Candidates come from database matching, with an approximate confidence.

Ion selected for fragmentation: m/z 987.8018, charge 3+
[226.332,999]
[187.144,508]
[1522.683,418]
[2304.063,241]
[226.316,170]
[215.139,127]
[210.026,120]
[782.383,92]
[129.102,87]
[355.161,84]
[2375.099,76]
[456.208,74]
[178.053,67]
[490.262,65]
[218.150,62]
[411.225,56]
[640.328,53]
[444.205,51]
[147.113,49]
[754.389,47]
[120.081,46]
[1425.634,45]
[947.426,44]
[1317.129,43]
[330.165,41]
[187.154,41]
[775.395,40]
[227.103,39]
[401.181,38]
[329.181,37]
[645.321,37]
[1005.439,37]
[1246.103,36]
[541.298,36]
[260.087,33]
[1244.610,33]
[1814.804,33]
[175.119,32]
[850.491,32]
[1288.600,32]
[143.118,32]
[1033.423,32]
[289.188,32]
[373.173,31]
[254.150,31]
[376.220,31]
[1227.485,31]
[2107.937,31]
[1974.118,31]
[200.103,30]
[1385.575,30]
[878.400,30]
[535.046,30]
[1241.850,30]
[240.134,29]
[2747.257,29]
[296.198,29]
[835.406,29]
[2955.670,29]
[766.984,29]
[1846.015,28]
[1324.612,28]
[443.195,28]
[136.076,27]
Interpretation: TLDGSLAPVVDFSHPPEFSSC[+57.0215]LDNSAAK (almost certain)
Mods: carbamidomethylation on C21
Calculated mass: 2960.3862 Da
Protein: CRACD like (Cracdl, A0A8I6AQQ3)
Species: Rattus norvegicus
Neutral mass: 2960.384 Da
Labelled peaks:
[226.332,999] = none
[187.144,508] = a2
[1522.683,418] = y14
[2304.063,241] = y21
[226.316,170] = none
[215.139,127] = b2
[210.026,120] = none
[782.383,92] = none
[129.102,87] = y1-H2O
[355.161,84] = none
[2375.099,76] = y22
[456.208,74] = b5-H2O
[178.053,67] = none
[490.262,65] = y5
[218.150,62] = y2
[411.225,56] = internal-PVVD
[640.328,53] = b7-H2O
[444.205,51] = none
[147.113,49] = y1
[754.389,47] = none
[120.081,46] = imm(F)
[1425.634,45] = y13
[947.426,44] = y17^2
[1317.129,43] = none
[330.165,41] = b3
[187.154,41] = none
[775.395,40] = none
[227.103,39] = internal-PE
[401.181,38] = none
[329.181,37] = internal-GSLA
[645.321,37] = internal-PVVDFS
[1005.439,37] = none
[1246.103,36] = none
[541.298,36] = none
[260.087,33] = internal-DGS
[1244.610,33] = none
[1814.804,33] = none
[175.119,32] = none
[850.491,32] = none
[1288.600,32] = none
[143.118,32] = none
[1033.423,32] = none
[289.188,32] = y3
[373.173,31] = internal-LDGS
[254.150,31] = none
[376.220,31] = y4
[1227.485,31] = none
[2107.937,31] = y19
[1974.118,31] = none
[200.103,30] = none
[1385.575,30] = none
[878.400,30] = y8
[535.046,30] = none
[1241.850,30] = none
[240.134,29] = none
[2747.257,29] = y26
[296.198,29] = internal-PVV
[835.406,29] = none
[2955.670,29] = none
[766.984,29] = none
[1846.015,28] = none
[1324.612,28] = none
[443.195,28] = none
[136.076,27] = none

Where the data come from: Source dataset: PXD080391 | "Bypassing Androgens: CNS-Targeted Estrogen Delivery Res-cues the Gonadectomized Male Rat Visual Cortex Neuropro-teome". The sample originates from Rattus norvegicus. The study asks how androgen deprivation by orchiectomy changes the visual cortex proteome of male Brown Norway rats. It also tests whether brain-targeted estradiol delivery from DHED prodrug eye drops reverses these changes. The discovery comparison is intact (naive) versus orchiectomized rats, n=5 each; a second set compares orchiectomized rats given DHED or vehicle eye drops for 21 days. Digest: trypsin. Mass spectrometer used: Orbitrap Exploris 480.